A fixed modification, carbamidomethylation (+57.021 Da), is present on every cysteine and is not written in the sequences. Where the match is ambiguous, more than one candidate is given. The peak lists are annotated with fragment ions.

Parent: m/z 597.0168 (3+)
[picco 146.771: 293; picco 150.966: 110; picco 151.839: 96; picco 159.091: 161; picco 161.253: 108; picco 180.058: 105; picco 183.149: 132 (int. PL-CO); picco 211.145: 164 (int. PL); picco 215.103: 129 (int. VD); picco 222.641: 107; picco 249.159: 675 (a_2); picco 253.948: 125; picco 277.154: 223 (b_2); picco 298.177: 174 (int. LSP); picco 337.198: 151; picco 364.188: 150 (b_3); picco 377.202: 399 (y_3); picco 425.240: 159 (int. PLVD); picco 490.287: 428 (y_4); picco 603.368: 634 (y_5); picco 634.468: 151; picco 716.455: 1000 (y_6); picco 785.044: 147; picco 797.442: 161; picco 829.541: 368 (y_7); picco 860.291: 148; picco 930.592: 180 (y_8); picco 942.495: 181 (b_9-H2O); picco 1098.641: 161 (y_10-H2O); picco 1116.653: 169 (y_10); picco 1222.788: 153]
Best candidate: YLSPLVDATLLLLTEK
Confidence in the match: 99%
PTMs: none
Theoretical neutral mass: 1788.0285 Da
Backbone bonds with an ion: 9 of 15
Precursor neutral mass: 1788.029 Da
Order not fixed by the main ion series: Y1-L2, P4-V6, D7-A8, T14-K16

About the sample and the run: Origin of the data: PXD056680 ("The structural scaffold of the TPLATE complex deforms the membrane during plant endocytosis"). In terms of species, the sample is from Arabidopsis thaliana. Protease: trypsin.